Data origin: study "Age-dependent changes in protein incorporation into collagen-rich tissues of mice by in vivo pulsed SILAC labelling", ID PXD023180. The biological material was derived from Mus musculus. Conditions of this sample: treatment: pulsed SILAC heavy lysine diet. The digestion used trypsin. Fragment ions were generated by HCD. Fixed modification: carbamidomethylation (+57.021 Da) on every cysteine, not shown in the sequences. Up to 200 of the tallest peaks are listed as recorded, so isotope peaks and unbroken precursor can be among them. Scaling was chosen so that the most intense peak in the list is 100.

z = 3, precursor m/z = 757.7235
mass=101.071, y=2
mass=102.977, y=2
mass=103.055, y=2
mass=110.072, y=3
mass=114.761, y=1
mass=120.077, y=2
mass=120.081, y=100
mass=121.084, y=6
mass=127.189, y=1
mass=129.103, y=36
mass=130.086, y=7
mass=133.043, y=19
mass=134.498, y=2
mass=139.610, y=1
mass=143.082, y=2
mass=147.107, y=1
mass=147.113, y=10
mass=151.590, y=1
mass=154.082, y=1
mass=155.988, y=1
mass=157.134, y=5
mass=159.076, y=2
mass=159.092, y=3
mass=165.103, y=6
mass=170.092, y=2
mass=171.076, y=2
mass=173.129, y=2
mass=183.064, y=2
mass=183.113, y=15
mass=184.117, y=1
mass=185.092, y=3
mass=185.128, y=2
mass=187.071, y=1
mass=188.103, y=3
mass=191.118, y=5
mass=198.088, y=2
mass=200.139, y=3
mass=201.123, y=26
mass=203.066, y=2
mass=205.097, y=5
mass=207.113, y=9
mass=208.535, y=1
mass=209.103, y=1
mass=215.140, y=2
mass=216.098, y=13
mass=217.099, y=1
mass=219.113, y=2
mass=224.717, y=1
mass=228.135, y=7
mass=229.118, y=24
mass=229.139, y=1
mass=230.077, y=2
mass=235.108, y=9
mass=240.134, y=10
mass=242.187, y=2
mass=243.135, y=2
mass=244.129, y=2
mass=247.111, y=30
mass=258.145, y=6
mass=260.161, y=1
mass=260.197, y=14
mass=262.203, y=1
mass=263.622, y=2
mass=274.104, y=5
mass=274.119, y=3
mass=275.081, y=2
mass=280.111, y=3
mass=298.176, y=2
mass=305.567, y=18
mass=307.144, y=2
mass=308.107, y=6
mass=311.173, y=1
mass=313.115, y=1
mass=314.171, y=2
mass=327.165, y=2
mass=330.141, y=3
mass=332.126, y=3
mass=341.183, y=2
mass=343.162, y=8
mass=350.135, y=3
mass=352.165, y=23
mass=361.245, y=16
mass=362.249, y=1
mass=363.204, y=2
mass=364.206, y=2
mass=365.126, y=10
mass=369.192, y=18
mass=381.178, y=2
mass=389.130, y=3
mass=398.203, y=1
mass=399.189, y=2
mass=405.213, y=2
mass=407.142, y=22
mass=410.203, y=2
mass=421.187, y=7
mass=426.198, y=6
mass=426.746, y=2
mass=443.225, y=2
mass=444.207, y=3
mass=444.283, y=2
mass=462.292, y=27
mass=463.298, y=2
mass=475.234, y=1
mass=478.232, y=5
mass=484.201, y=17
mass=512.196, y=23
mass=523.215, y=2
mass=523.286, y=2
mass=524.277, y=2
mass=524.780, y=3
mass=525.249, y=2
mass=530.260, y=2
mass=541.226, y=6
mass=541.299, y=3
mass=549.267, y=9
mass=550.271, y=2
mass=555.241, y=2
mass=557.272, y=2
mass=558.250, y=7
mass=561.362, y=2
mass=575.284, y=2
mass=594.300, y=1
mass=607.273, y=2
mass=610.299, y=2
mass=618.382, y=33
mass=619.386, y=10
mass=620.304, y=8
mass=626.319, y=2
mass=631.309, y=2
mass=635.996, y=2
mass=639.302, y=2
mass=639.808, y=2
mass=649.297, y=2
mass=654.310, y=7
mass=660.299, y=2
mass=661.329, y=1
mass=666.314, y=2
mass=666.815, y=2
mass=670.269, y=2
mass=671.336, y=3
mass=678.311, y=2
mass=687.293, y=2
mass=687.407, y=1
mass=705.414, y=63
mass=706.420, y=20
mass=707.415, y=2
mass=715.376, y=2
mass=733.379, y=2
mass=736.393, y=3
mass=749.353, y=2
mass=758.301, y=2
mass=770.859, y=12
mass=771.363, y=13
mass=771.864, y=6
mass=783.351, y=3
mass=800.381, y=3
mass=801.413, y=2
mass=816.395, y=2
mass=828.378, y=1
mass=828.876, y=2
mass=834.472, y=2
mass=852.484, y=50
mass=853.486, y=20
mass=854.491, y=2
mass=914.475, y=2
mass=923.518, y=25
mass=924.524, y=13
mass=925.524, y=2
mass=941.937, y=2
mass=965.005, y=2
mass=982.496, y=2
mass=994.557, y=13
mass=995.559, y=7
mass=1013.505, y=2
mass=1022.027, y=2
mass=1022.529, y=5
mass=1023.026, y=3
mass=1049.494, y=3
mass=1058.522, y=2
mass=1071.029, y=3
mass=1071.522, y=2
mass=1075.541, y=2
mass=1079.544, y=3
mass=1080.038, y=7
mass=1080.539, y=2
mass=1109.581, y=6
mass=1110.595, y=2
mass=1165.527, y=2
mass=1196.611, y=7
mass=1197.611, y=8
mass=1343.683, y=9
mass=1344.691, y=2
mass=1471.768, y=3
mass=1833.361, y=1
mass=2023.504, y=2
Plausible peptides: {"LDNTNLEKFSDAAFSGVTTLK": "99%"}
Modified residues: none; Elemental formula: C100H159N25O35; Monoisotopic mass: 2270.1430 Da; Error: +2.5 ppm; Explained intensity: 64%; Bond coverage: 20 of 20; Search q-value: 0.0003; Protein's organism: Mus musculus; Order not fixed by the main ion series: none
Fragment matches: 147.11 y1, 260.20 y2, 361.25 y3, 462.29 y4, 561.36 y5, 618.38 y6, 705.41 y7, 852.48 y8, 426.75 y8++, 923.52 y9, 994.56 y10, 1109.58 y11, 1196.61 y12, 1343.68 y13, 1471.77 y14, 736.39 y14++, 914.48 y17++, 965.01 y18++, 1022.03 y19++, 1079.54 y20++, 229.12 b2, 343.16 b3, 444.21 b4, 558.25 b5, 671.34 b6, 800.38 b7, 1075.54 b9, 639.30 b11++, 129.10 y1-H2O, 130.09 y1-NH3, 242.19 y2-H2O, 444.28 y4-H2O, 687.41 y7-H2O, 834.47 y8-H2O, 1013.51 y19-NH3++, 1071.03 y20-NH3++, 426.20 b4-H2O, 541.23 b5-NH3, 654.31 b6-NH3, 783.35 b7-NH3, 1058.52 b9-NH3, 666.31 b12-NH3++, 201.12 a2, 530.26 a5, 143.08 int AA, 159.08 int DA-CO, 187.07 int DA, 188.10 int NT-CO, 191.12 int AF-CO, 198.09 int NT-H2O, 200.14 int NL-CO, 203.07 int SD, 207.11 int FS-CO, 215.14 int TL, 216.10 int NT, 217.10 int FS-H2O, 219.11 int AF, 228.14 int NL, 230.08 int DN, 235.11 int FS, 240.13 int EK-H2O, 243.14 int LE, 244.13 int SGV, 258.15 int EK, 274.10 int SDA, 330.14 int NTN, 332.13 int FSD-H2O, 350.14 int FSD, 363.20 int KFS, 405.21 int EKF, 443.23 int NTNL, 478.23 int KFSD, 120.08 imm F, 121.08 imm F iso1, 229.14 int NL iso1, 362.25 y3 iso1, 463.30 y4 iso1, 619.39 y6 iso1, 639.81 b11++ iso1, 666.82 b12-NH3++ iso1, 706.42 y7 iso1, 853.49 y8 iso1, 854.49 y8 iso2, 924.52 y9 iso1, 925.52 y9 iso2, 995.56 y10 iso1, 1071.52 y20-NH3++ iso1, 1080.04 y20++ iso1, 1080.54 y20++ iso2, 1197.61 y12 iso1, 1344.69 y13 iso1